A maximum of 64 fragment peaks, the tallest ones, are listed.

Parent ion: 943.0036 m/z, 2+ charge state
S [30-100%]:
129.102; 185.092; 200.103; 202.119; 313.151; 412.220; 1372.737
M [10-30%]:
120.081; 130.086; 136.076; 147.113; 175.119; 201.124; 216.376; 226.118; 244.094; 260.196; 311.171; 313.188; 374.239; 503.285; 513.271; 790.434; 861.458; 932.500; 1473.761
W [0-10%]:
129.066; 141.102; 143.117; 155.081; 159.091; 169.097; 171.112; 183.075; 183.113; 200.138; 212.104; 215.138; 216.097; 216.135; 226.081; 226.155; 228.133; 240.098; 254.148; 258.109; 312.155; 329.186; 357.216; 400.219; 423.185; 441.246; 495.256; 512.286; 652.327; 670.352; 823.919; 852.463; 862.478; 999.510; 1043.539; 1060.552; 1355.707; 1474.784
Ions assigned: 147.11 [y1] | 260.20 [y2] | 374.24 [y3] | 503.29 [y4] | 790.43 [y7] | 861.46 [y8] | 932.50 [y9] | 1060.55 [y10] | 1372.74 [y13] | 1473.76 [y14] | 185.09 [b2] | 313.15 [b3] | 412.22 [b4] | 513.27 [b5] | 129.10 [y1-H2O] | 130.09 [y1-NH3] | 357.22 [y3-NH3] | 1043.54 [y10-NH3] | 1355.71 [y13-NH3] | 495.26 [b5-H2O] | 183.11 [int VT-H2O] | 200.10 [int AQ] | 200.14 [int QV-CO] | 201.12 [int VT] | 216.10 [int EN-CO] | 216.14 [int SK] | 226.08 [int EN-H2O] | 228.13 [int QV] | 244.09 [int EN] | 313.19 [int PSK] | 400.22 [int AQVT] | 441.25 [int PSKQ] | 512.29 [int PSKQA]
Best candidate: [Acetyl]-AAQVTPSKQAASSLENLK (confident)
Mods: acetylation on the N-terminus | Chemical formula: C80H137N23O29 | Bonds covered: 12 of 17 | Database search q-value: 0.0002 | Precursor neutral mass: 1883.993 Da

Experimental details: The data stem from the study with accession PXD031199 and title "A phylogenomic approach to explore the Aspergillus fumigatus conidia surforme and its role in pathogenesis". The peptides come from proteins digested with trypsin. Acquisition instrument: Q Exactive HF.